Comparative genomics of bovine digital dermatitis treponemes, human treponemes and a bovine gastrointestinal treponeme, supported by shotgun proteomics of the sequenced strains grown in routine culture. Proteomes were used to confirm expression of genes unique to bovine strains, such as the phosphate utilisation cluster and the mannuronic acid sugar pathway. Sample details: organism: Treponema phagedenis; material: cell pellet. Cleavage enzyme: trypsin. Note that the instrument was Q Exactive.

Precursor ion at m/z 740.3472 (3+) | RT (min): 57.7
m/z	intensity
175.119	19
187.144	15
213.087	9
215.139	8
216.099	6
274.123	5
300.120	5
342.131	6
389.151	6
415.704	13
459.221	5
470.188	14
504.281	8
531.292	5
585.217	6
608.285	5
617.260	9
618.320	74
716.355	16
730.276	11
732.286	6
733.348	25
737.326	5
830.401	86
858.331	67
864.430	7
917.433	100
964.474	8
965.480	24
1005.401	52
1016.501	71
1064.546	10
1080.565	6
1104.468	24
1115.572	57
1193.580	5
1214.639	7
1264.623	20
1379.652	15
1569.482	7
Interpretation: LC[Carbamidomethyl]DPDEQFVVVSPDSGAIDR
Match probability: 0.99
Modifications: carbamidomethylation on C2 | Elemental formula: C94H147N25O35S | Theoretical neutral mass: 2218.0212 Da | Error: -0.6 ppm | Explained intensity: 80% | Bonds covered: 13 of 19 | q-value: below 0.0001 | Protein match: ribose-phosphate diphosphokinase (prs, A0A0B7GTB7)
Fragment matches:
917.433: y9
830.401: y8
618.320: y6
1016.501: y10
858.331: b7
1115.572: y11
1005.401: b8
733.348: y7
1104.468: b9
175.119: y1
470.188: int(PDEQ)
415.704: y8²⁺
730.276: b6
617.260: int(PDEQF)
213.087: int(DP)
1214.639: y12
389.151: b3
342.131: int(PDE)
216.099: int(SGA)
300.120: int(SPD)
274.123: b2
459.221: y9²⁺
531.292: y5